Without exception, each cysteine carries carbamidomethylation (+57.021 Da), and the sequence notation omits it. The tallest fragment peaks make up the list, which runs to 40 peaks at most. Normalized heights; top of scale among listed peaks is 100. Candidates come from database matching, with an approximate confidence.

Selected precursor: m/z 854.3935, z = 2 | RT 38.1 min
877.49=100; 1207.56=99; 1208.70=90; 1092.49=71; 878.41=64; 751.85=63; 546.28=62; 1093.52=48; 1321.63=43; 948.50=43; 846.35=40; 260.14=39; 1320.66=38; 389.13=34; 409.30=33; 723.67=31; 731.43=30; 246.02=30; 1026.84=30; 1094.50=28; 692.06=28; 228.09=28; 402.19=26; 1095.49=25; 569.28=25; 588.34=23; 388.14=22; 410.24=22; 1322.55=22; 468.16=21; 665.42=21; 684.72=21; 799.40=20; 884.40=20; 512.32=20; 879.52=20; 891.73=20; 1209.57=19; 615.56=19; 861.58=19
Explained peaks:
mz,ion
409.30,y3 +FDK
546.28,y4 +H
877.49,y7 +PAY
948.50,y8 +A
1092.49,y10 +GS
1207.56,y11 +D
1320.66,y12 +L
228.09,b3 +GAV
388.14,b4 +C
588.34,a6
878.41,y7 isotope
1093.52,y10 isotope
1208.70,y11 isotope
Peptide call: GAVCLDGSAPAYHFDK - near certain, 99%
Mods: only the fixed ones | Chemical formula: C75H110N20O24S | Monoisotopic mass: 1706.7723 Da | Share of listed intensity explained: 50% | Bonds covered: 8 of 15 | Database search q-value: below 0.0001 | Neutral mass: 1706.772 Da | Stretches of unproven order: G1-V3, G7-S8, P10-Y12, F14-K16

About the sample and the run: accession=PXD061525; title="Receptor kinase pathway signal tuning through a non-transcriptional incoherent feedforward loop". The biological source of the sample is Arabidopsis thaliana. Anti-GFP immunoprecipitation of MAKR5-GFP, SDS-PAGE, in-gel trypsin digestion (5 lane slices for shotgun, or MAKR5 band for phospho analysis); nano-LC C18 on an Orbitrap Fusion, DDA top speed, HCD, ion-trap MS2. Experimental condition: treatment: CLE45 peptide; material: roots; dose: 20 nM; time: 3 h treatment; extract: anti-GFP immunoprecipitate, gel lane 15-250 kDa. Protease used: trypsin. These spectra were measured on Orbitrap Fusion. Fragments were measured at unit resolution, so match them within 0.5 m/z.